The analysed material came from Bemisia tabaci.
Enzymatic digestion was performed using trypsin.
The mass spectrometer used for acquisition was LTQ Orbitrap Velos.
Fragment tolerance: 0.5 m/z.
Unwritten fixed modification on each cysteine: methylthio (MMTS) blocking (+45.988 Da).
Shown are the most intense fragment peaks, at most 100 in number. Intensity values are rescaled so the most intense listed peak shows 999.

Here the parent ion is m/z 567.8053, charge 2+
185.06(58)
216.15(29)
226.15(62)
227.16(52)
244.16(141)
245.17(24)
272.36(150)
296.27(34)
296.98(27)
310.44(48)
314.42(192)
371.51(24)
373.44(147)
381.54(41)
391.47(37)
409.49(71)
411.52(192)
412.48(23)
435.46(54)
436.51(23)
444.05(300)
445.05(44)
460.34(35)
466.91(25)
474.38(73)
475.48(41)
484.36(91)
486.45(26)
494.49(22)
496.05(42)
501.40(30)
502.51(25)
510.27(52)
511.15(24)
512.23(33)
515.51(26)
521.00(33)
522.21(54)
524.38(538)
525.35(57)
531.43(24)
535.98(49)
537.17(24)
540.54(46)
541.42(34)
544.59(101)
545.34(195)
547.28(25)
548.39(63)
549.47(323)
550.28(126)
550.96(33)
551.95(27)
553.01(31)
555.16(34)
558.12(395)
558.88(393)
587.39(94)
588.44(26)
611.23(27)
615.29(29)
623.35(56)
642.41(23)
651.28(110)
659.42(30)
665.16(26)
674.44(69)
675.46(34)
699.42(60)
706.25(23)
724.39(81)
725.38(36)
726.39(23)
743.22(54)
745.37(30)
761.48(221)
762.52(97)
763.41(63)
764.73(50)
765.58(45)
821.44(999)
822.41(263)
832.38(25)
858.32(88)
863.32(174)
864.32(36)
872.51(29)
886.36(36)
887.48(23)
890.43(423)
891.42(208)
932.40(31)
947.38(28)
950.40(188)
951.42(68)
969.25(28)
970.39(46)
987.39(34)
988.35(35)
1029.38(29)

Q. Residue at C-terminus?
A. K, lysine.

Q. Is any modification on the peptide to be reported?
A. No, none.

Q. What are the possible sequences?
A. SPEPTVITYK (prob. 99%)

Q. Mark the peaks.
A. 296.27 (b3-H2O) | 310.44 (y2) | 314.42 (b3) | 484.36 (a5) | 524.38 (y4) | 525.35 (y4 iso1) | 724.39 (b7 or y6) | 821.44 (y7) | 822.41 (y7 iso1)

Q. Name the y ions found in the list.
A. y2, y4 and y7.

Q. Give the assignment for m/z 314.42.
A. m/z 314.42 is due to b3, that is, the first 3 residues (SPE), charge 1+.